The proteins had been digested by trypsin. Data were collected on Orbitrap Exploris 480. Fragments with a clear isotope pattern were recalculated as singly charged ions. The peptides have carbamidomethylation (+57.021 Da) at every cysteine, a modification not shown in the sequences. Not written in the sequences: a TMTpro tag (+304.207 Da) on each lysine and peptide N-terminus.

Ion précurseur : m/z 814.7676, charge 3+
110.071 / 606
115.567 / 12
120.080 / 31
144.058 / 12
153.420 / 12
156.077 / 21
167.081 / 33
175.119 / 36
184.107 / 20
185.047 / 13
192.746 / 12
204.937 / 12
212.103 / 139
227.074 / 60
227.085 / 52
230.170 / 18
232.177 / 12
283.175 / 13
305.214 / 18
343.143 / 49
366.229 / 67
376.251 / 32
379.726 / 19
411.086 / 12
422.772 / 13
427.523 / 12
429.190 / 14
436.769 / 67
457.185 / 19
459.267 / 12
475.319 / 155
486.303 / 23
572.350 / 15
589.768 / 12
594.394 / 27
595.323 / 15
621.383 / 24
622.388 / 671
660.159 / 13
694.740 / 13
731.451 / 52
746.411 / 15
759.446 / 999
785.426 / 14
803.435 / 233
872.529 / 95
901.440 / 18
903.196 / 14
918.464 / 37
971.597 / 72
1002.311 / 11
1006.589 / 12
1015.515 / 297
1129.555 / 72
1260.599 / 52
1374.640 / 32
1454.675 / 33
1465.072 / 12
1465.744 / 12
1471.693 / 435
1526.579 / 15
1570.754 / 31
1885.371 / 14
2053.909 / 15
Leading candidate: AVFHIVPNMNPDGSSLGNLR (confidence 0.99)
Modified residues: only the fixed ones | Formula: C101[13C]7H173N29[15N]2O31S | Calculated mass: 2441.2810 Da | Error: -0.0 ppm | Matched intensity: 88% | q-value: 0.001 | Observed mass: 2441.281 Da | Order taken from the database: G17-L19
Identified fragments: y1 (175.119), y4 (459.267), y5 (572.350), y7 (746.411), y8 (803.435), y9 (918.464), y10 (1015.515), y11 (1129.555), y12 (1260.599), y13 (1374.640), y14 (1471.693), y15 (1570.754), b1 (376.251), b2 (475.319), b3 (622.388), b4 (759.446), b5 (872.529), b5++ (436.769), b6 (971.597), b6++ (486.303), y8-H2O (785.426), y9-NH3 (901.440), y14-NH3 (1454.675), a3 (594.394), a4 (731.451), int(PN-CO) (184.107), int(PN) (212.103), int(PNM) (343.143), int(PNMN) (457.185), imm H (110.071), imm F (120.080), tag ion (305.214)